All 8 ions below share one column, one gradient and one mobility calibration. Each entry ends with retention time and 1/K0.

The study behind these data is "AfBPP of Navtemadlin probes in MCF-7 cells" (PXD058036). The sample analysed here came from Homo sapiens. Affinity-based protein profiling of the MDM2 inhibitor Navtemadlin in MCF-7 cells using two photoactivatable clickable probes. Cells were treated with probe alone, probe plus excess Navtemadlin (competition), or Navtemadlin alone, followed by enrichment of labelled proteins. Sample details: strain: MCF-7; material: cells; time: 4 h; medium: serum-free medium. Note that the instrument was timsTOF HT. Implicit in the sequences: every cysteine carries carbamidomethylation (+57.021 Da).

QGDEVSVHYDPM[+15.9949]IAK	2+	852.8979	7.8	1.067
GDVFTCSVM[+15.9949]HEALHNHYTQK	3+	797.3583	8.4	0.976
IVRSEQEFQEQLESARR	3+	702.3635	9.1	0.930
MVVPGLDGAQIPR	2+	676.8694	14.4	0.936
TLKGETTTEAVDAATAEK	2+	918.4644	7.2	1.093
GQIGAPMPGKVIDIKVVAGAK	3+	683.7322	13.1	0.955
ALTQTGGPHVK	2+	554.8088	3.9	0.857
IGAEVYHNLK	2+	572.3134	6.9	0.898